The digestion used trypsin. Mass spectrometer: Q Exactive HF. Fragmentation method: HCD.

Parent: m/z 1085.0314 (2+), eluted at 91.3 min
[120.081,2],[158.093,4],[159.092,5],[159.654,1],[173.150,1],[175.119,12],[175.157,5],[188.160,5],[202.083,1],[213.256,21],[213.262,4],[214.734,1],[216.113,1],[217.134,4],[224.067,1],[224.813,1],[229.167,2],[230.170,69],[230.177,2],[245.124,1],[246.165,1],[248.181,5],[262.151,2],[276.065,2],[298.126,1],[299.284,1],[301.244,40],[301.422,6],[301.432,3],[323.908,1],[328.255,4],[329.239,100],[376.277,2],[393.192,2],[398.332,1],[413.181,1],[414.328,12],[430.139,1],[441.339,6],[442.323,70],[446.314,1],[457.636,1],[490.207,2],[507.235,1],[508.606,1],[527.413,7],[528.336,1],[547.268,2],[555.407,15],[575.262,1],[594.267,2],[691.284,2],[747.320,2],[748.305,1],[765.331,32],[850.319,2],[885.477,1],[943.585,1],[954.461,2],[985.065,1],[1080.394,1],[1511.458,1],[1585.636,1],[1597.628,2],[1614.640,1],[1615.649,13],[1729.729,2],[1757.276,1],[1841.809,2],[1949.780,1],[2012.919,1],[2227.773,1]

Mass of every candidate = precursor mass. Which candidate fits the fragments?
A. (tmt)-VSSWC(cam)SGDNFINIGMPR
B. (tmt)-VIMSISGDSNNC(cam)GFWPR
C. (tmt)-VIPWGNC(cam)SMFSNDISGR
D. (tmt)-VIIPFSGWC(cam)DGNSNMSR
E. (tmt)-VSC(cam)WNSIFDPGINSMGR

Option D.

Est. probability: 0.99
Fragment annotation: y1 = 175.119, y2 = 262.151, y3 = 393.192, y4 = 507.235, y5 = 594.267, y7 = 765.331, y14 = 1614.640, b1 = 329.239, b2 = 442.323, b3 = 555.407, b7 = 943.585, y1-17 = 158.093, y2-17 = 245.124, y4-17 = 490.207, y6-17 = 691.284, y7-18 = 747.320, y7-17 = 748.305, y14-17 = 1597.628, a1 = 301.244, a2 = 414.328, a3 = 527.413, internal-NS = 202.083, internal-C(cam)D = 276.065, internal-PFSGW = 575.262, immonium F = 120.081, immonium W = 159.092, intact tag = 230.170